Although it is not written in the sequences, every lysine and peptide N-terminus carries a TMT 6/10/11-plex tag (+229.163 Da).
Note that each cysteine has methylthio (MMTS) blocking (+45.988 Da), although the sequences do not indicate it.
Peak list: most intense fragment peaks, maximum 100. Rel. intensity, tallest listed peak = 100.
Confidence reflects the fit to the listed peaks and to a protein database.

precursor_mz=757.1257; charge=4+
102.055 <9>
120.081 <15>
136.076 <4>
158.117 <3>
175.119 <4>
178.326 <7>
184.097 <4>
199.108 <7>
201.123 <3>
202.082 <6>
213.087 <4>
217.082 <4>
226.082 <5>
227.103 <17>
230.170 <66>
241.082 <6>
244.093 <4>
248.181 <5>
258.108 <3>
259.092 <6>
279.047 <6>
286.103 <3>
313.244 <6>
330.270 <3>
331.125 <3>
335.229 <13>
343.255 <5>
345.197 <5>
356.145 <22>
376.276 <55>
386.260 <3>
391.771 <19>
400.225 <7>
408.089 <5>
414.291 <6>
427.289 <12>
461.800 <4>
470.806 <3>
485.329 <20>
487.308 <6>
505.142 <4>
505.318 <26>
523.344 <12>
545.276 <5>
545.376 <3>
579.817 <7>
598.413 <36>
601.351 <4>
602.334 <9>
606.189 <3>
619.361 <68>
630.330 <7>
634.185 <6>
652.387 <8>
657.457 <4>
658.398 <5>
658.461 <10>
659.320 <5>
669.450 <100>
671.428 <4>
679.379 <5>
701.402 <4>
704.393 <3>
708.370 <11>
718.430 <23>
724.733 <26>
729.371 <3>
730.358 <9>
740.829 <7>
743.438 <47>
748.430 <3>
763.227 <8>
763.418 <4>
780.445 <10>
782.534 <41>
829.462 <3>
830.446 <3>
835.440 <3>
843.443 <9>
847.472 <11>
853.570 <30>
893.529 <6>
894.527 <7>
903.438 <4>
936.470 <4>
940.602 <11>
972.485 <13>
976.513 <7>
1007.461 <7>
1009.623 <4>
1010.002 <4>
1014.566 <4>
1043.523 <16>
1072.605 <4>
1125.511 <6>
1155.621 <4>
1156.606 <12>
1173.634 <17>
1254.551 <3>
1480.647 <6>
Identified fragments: 376.276 y1 | 505.318 y2 | 619.361 y3 | 718.430 y4 | 847.472 y5 | 976.513 y6 | 1125.511 y7 | 1254.551 y8 | 1480.647 y10 | 740.829 y10 2+ | 343.255 b1 | 414.291 b2 | 485.329 b3 | 598.413 b4 | 669.450 b5 | 782.534 b6 | 853.570 b7 | 940.602 b8 | 487.308 y2-H2O | 601.351 y3-H2O | 602.334 y3-NH3 | 701.402 y4-NH3 | 829.462 y5-H2O | 830.446 y5-NH3 | 1009.623 b9-H2O | 199.108 internal TP | 202.082 internal NS | 217.082 internal SE | 226.082 internal EN-H2O | 227.103 internal PE | 241.082 internal EE-H2O | 244.093 internal EN | 259.092 internal EE | 279.047 internal EC | 331.125 internal SEN | 356.145 internal PEE | 408.089 internal EEC | 505.142 internal PEEC | 634.185 internal PEECE | 763.227 internal PEECEE | 102.055 imm E | 230.170 whole tag
Match: LAALALASSENSSTPEECEEVNEK
P(correct): 0.99
Modified residues: only the fixed ones
Elemental formula: C120[13C]8H211N29[15N]2O48S2
Calculated monoisotopic mass: 3024.4673 Da
Explained intensity: 61%
Bonds covered: 17 of 23
Species: Mus musculus
Measured neutral mass: 3024.474 Da
Order not fixed by the main ion series: S9-T14, P15-E16

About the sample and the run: The sample originates from Mus musculus. Sample conditions: strain: C57BL/6J; material: quadriceps muscle; extract: TiO2 phosphopeptide enrichment (acetyl-lysine flow-through); sex: male; mixed groups: young, aged, aged + Corylin, pooled reference. The proteins were cleaved with trypsin. Spectrometer: Orbitrap Fusion Lumos.